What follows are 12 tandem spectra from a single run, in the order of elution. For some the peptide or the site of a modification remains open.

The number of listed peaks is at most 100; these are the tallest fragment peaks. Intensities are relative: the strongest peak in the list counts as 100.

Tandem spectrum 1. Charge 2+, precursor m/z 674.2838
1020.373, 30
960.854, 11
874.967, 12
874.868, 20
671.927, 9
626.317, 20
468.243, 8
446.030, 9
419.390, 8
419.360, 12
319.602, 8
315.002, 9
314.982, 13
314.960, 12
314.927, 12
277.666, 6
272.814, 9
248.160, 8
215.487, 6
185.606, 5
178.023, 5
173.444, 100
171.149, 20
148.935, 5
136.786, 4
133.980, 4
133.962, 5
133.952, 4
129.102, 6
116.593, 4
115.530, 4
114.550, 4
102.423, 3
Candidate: no peptide assigned
Precursor neutral mass: 1346.553 Da

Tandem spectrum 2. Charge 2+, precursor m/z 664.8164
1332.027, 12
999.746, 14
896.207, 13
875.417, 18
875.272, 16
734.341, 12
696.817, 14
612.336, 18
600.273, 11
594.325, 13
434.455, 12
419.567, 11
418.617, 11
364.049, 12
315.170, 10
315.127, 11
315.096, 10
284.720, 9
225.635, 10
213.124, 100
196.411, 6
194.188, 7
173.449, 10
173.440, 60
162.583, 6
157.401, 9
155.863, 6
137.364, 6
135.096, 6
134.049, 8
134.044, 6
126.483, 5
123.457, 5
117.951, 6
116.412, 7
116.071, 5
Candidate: unassigned
Precursor neutral mass: 1327.618 Da

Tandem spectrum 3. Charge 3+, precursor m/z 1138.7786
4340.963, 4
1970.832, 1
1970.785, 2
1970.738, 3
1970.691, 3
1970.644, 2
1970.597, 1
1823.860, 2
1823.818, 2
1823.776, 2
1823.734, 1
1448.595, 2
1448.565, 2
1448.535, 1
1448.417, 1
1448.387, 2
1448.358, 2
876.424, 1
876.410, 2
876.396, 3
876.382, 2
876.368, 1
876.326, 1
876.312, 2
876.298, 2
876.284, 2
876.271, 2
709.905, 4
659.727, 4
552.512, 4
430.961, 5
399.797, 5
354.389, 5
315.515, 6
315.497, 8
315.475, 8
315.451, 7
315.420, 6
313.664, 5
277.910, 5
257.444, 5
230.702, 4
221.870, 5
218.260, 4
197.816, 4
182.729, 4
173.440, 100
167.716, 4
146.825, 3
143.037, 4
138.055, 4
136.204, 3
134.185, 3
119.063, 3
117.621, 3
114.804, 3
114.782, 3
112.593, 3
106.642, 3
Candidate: not identified
Precursor neutral mass: 3413.314 Da

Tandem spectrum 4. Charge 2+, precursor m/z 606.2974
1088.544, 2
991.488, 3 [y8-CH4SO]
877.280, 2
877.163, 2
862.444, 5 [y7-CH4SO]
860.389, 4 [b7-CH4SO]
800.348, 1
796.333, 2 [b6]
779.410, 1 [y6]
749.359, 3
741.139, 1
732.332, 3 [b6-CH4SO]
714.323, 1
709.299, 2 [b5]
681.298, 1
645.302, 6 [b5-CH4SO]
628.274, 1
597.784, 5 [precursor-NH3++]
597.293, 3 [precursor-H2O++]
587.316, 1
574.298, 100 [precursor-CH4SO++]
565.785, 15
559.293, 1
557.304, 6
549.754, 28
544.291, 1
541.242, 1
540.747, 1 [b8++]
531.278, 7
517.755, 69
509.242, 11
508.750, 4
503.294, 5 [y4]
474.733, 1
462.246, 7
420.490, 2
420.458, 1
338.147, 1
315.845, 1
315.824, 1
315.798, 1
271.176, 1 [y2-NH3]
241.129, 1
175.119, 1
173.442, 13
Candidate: REM[Oxidation]FESQRI
Match probability: 80%
Precursor neutral mass: 1210.580 Da

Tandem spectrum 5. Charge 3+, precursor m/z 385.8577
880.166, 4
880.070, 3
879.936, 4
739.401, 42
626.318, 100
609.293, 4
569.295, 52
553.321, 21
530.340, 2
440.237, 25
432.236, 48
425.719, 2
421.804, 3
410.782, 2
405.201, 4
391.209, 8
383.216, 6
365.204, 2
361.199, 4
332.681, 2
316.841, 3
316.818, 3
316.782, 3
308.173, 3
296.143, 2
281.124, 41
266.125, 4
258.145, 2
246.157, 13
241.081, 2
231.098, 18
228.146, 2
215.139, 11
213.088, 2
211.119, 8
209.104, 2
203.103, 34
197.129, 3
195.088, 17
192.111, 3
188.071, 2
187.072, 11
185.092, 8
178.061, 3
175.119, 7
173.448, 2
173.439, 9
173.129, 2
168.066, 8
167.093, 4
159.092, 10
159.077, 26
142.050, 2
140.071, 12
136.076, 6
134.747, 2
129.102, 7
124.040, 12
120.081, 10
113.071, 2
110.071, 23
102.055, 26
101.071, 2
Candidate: no confident match
Precursor neutral mass: 1154.551 Da

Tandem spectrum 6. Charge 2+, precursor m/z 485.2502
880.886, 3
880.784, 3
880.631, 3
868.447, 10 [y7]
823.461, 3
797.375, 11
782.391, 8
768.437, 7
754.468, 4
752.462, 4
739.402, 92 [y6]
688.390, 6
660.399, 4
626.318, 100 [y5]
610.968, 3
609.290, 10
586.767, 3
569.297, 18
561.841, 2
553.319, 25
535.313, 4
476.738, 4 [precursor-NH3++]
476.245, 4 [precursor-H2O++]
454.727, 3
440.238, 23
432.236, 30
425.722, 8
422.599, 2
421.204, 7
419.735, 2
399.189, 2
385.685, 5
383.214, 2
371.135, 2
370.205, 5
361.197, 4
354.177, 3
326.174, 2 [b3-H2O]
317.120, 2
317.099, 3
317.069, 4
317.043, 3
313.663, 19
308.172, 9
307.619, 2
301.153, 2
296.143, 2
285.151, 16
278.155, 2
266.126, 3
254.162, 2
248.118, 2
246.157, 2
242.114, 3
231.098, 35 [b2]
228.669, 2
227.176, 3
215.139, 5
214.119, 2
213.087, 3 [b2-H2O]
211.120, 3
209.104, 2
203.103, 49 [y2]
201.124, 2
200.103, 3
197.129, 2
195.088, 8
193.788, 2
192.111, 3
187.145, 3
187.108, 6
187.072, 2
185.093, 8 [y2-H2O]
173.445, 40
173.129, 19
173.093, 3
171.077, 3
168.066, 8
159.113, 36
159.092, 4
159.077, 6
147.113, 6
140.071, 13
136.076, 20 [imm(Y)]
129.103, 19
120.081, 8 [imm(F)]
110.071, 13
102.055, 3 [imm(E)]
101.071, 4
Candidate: TELYFLSP
Match probability: 30%
Precursor neutral mass: 968.486 Da

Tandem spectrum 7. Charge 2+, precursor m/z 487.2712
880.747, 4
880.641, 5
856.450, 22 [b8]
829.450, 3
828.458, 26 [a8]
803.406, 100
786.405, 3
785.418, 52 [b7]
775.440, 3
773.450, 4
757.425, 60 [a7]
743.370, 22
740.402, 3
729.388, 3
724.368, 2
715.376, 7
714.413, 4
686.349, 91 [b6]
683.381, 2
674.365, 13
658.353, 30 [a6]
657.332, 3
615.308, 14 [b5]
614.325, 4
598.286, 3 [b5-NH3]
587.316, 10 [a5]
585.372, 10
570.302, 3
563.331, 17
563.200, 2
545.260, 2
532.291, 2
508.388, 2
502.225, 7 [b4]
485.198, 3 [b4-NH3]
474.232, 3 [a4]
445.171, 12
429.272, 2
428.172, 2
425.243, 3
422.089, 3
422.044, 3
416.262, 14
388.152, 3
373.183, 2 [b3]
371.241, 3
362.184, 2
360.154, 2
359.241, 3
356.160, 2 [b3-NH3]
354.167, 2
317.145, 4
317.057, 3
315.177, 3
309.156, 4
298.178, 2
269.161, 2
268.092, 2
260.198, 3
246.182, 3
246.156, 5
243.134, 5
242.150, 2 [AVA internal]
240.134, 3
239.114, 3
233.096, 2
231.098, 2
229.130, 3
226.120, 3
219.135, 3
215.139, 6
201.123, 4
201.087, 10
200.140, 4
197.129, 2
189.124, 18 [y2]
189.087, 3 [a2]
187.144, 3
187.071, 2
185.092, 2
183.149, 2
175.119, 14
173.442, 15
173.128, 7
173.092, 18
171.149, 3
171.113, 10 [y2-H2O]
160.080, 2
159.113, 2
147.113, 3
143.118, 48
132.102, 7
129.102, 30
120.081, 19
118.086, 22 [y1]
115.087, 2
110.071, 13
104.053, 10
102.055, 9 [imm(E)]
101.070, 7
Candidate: SERELAVAV
Match probability: 95%
PTMs: none | Elemental formula: C41H72N12O15 | Bond coverage: 6 of 8 | Protein: Peptidylprolyl isomerase domain and WD repeat-containing protein 1 (PPWD1, Q96BP3) | Precursor neutral mass: 972.528 Da

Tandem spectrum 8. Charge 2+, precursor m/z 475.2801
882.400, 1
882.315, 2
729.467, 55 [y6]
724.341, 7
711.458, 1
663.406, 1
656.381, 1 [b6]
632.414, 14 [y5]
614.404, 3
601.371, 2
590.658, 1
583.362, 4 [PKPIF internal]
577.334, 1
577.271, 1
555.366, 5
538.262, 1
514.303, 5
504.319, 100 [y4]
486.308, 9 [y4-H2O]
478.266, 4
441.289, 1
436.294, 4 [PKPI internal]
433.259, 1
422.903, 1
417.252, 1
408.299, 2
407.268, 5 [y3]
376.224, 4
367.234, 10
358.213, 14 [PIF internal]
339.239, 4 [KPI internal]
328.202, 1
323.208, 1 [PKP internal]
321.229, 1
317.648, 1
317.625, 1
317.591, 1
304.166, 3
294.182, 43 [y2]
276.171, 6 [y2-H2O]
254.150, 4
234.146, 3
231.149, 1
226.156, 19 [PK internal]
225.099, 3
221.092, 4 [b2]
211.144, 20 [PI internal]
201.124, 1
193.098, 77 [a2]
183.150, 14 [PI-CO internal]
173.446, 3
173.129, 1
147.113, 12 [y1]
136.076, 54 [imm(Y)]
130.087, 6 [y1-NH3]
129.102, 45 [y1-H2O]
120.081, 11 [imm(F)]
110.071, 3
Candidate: GYPKPIFK
Match probability: 98%
PTMs: none | Elemental formula: C48H72N10O10 | Bond coverage: 6 of 7 | Protein: Proteoglycan 4 (PRG4, Q92954) | Precursor neutral mass: 948.546 Da

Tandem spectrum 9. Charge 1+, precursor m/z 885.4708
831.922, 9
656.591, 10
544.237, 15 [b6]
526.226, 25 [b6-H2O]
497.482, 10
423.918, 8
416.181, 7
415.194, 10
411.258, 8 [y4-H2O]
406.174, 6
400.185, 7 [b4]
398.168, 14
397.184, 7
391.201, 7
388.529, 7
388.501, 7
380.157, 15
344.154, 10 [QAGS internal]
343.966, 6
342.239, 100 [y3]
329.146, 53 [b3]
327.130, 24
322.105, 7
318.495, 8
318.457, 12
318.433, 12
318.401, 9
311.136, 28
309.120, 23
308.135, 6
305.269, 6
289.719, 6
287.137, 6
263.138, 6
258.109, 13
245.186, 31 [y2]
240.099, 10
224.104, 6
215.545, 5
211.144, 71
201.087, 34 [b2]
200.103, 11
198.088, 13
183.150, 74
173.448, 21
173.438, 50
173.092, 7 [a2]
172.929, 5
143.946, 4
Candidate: AEQAGSPLL
Match probability: 95%
PTMs: none | Elemental formula: C38H64N10O14 | Bond coverage: 5 of 8 | Protein: TPR and ankyrin repeat-containing protein 1 (TRANK1, O15050) | Precursor neutral mass: 884.464 Da

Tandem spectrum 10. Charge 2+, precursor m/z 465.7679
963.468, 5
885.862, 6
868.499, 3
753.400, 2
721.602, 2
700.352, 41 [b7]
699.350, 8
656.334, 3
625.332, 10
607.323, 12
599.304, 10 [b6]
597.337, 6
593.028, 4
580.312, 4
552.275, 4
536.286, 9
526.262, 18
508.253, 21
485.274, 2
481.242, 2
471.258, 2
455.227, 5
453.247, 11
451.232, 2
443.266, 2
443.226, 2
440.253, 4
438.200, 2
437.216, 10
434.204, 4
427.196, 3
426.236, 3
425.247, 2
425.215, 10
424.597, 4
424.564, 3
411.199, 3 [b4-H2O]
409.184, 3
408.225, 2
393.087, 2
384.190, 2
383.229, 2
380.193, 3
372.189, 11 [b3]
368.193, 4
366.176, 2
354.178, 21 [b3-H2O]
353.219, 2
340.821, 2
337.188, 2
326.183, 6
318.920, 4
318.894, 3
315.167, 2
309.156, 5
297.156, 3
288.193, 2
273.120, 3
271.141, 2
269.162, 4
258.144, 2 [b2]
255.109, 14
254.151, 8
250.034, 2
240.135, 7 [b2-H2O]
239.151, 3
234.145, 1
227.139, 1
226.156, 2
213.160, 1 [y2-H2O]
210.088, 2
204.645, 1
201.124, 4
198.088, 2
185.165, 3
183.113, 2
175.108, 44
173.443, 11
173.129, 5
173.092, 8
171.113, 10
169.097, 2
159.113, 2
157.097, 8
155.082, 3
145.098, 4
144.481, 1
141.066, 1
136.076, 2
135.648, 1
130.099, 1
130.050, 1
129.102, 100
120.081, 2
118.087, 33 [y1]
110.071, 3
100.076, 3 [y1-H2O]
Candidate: KENGIGTIV
Match probability: 70%
Alternative assignments: VTGIGGLSAGV, 5%
More than one sequence is compatible with the scan.
Precursor neutral mass: 929.521 Da

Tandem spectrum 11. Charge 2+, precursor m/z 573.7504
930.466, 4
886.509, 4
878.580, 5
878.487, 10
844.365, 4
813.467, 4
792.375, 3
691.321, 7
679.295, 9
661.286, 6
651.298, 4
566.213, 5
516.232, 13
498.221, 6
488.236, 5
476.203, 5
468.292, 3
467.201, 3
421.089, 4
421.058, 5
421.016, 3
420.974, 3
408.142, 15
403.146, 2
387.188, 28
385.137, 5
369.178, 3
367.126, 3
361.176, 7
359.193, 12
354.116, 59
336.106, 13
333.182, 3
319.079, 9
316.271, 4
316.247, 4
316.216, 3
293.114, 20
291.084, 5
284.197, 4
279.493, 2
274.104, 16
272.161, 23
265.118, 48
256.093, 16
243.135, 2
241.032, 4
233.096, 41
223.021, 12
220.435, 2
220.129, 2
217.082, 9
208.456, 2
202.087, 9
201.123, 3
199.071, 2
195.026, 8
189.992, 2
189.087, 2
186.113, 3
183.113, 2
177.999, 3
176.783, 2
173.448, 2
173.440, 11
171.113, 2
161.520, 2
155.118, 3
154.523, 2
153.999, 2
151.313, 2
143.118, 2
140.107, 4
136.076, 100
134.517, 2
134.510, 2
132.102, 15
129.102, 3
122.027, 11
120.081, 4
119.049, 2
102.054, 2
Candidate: unidentified
Precursor neutral mass: 1145.486 Da

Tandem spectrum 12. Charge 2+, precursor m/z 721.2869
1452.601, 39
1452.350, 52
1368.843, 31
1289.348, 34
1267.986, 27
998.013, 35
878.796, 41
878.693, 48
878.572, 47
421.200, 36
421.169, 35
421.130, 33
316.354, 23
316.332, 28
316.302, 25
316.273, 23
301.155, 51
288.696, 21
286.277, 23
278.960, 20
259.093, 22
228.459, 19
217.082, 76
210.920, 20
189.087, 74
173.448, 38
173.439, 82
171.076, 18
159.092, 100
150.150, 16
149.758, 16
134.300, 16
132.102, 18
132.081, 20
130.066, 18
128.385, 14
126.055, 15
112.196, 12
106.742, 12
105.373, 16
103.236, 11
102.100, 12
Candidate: no peptide assigned
Precursor neutral mass: 1440.559 Da

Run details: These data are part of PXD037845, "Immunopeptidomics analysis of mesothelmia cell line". The sample was sourced from Homo sapiens. The spectra come from peptides that were not subjected to protease digestion. Data acquired on Orbitrap Fusion.